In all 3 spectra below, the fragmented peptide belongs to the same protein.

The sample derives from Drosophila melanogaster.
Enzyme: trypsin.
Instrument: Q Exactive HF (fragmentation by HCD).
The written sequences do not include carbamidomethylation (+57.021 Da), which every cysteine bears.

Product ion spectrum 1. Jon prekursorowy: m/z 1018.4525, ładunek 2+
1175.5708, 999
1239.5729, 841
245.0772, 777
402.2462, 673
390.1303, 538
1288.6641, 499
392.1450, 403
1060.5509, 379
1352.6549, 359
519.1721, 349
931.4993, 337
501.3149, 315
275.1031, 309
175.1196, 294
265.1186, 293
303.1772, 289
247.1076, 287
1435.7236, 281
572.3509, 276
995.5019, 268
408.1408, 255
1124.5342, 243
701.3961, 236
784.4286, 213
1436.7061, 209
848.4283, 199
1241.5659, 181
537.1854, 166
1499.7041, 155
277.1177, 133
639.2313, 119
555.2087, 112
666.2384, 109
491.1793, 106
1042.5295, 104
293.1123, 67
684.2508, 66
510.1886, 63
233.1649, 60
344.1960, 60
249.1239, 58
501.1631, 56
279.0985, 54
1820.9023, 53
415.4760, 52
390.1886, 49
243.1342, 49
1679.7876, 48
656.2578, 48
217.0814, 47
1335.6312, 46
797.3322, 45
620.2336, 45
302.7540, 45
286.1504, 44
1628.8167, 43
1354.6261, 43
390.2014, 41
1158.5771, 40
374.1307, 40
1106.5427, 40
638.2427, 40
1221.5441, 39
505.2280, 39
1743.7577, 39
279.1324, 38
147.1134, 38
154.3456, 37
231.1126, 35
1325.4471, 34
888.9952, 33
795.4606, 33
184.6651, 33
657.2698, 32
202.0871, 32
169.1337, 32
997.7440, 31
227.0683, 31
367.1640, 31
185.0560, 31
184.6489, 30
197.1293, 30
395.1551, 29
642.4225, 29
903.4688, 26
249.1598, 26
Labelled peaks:
175.1196	y(1) +R
303.1772	y(2) +Q
402.2462	y(3) +V
501.3149	y(4) +V
572.3509	y(5) +A
701.3961	y(6) +E
848.4283	y(7) +M(ox)
995.5019	y(8) +F
1124.5342	y(9) +E
1239.5729	y(10) +D
1352.6549	y(11) +I
1499.7041	y(12) +F
1743.7577	y(14) +DE
293.1123	b(2) +EY
408.1408	b(3) +D
537.1854	b(4) +E
684.2508	b(5) +F
797.3322	b(6) +I
286.1504	y(2)-NH3
784.4286	y(7)-CH4SO
931.4993	y(8)-CH4SO
1106.5427	y(9)-H2O
1175.5708	y(10)-CH4SO
1221.5441	y(10)-H2O
1335.6312	y(11)-NH3
1435.7236	y(12)-CH4SO
1679.7876	y(14)-CH4SO
275.1031	b(2)-H2O
390.1303	b(3)-H2O
519.1721	b(4)-H2O
666.2384	b(5)-H2O
265.1186	a(2)
656.2578	a(5)
217.0814	int DE-CO
227.0683	int DE-H2O
245.0772	int DE
249.1239	int EF-CO
277.1177	int EF
279.0985	int YD
390.2014	int EFI
392.1450	int DEF
505.2280	int DEFI
555.2087	int YDEF
Interpretation: EYDEFIDEFM(ox)EAVVQR (99%)

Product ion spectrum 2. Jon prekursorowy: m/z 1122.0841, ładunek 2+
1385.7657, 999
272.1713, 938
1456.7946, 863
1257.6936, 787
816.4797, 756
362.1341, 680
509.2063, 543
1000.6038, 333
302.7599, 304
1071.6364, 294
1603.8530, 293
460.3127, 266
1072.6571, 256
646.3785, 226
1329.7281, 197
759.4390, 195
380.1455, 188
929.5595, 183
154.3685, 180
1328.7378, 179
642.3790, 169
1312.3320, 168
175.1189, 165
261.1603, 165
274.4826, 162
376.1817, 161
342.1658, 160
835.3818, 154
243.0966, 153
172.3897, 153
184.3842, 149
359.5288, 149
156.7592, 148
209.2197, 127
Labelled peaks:
460.3127	y(4)
646.3785	y(6) +AD
816.4797	y(8) +GI
929.5595	y(9) +I
1000.6038	y(10) +A
1071.6364	y(11) +A
1257.6936	y(13) +GE
1328.7378	y(14) +A
1385.7657	y(15) +G
1456.7946	y(16) +A
1603.8530	y(17) +F
380.1455	b(3) +DYT
362.1341	b(3)-H2O
509.2063	b(4)-H2O
261.1603	int FL
Interpretation: DYTFLFAGAGEAAIGIADLTVK (99%)

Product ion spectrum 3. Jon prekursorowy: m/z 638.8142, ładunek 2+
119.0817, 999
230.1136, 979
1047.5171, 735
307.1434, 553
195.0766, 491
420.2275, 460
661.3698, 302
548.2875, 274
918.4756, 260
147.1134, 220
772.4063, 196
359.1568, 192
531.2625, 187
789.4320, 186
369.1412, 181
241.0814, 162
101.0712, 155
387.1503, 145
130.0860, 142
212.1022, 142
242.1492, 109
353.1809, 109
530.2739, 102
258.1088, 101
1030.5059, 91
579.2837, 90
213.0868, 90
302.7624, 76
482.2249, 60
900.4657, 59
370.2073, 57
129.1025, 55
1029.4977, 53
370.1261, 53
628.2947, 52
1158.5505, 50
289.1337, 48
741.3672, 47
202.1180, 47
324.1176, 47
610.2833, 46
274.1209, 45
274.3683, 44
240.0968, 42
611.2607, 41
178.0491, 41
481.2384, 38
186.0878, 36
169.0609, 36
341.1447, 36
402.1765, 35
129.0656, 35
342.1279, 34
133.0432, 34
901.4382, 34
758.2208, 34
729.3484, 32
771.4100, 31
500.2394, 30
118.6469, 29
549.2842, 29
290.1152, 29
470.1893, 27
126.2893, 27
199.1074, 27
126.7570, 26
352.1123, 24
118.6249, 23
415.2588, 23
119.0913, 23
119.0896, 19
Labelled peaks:
147.1134	y(1) +K
307.1434	y(2) +C
420.2275	y(3) +L
548.2875	y(4) +Q
661.3698	y(5) +L
789.4320	y(6) +Q
918.4756	y(7) +E
1047.5171	y(8) +E
230.1136	b(2) +TQ
359.1568	b(3) +E
729.3484	b(6) +EQL
129.1025	y(1)-H2O
130.0860	y(1)-NH3
289.1337	y(2)-H2O
290.1152	y(2)-NH3
530.2739	y(4)-H2O
531.2625	y(4)-NH3
772.4063	y(6)-NH3
900.4657	y(7)-H2O
901.4382	y(7)-NH3
1029.4977	y(8)-H2O
1158.5505	y(9)-NH3
579.2837	y(9)-H2O(2+)
212.1022	b(2)-H2O
213.0868	b(2)-NH3
341.1447	b(3)-H2O
342.1279	b(3)-NH3
470.1893	b(4)-H2O
202.1180	a(2)
240.0968	int QE-H2O
242.1492	int QL
258.1088	int QE
274.1209	int LC
369.1412	int QEE-H2O
370.2073	int QLQ
387.1503	int QEE
500.2394	int EEQL
101.0712	imm Q
133.0432	imm C(cam)
Interpretation: TQEEQLQLCK (99%)

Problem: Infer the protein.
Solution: Malic enzyme (Men-b, E1JIZ4).

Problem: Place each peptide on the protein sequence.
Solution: TQEEQLQLCK (88-97), EYDEFIDEFMEAVVQR (258-273), DYTFLFAGAGEAAIGIADLTVK (332-353).

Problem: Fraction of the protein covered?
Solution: 8% (48 of 624 residues).